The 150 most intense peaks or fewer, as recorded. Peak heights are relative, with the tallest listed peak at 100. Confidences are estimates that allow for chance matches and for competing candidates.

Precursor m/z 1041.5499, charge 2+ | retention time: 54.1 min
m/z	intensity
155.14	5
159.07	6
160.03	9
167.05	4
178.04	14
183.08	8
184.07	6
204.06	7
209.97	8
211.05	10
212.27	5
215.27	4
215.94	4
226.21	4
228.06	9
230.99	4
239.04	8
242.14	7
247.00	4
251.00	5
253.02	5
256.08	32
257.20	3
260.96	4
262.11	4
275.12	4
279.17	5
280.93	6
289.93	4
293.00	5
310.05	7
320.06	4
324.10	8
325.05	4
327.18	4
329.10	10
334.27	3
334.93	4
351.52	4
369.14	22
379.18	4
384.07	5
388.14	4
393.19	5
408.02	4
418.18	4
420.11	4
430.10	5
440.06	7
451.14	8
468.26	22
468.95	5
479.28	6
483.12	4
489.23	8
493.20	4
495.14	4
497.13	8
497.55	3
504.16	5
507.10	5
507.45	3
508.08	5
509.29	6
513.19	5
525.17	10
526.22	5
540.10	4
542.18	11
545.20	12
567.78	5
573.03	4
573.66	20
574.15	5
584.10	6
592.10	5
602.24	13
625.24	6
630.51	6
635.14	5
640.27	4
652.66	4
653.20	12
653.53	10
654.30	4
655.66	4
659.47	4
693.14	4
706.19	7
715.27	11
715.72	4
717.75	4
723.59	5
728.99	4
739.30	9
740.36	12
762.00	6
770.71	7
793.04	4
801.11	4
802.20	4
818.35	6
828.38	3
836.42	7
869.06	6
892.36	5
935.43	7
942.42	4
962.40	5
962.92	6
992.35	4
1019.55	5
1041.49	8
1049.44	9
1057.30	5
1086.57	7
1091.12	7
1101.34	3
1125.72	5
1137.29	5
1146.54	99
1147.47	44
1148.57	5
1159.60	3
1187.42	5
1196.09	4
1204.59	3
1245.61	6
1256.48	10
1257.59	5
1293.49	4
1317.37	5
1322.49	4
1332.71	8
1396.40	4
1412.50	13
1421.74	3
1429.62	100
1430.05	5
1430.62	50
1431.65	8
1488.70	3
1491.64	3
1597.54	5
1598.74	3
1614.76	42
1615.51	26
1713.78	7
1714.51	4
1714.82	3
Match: (cam)-TPIVGQPSVPGGPVHLC(cam)PGR, probability 80%; alternatively none of these, probability 20%
Interpreted peaks:
329.10  y3 +PGR
489.23  y4 +C(cam)
602.24  y5 +L
739.30  y6 +H
935.43  y8 +PV
992.35  y9 +G
1049.44  y10 +G
1146.54  y11 +P
573.66  y11++
1245.61  y12 +V
1332.71  y13 +S
1429.62  y14 +P
715.27  y14++
1614.76  y16 +GQ
1713.78  y17 +V
159.07  b1 +(cam)-T
256.08  b2 +P
369.14  b3 +I
468.26  b4 +V
653.20  b6 +GQ
239.04  b2-NH3
228.06  a2
497.13  a5
625.24  a6
525.17  b5 or y10++

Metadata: Digestion: trypsin. These are HCD spectra. The fragment scans are low resolution (about ±0.5 m/z).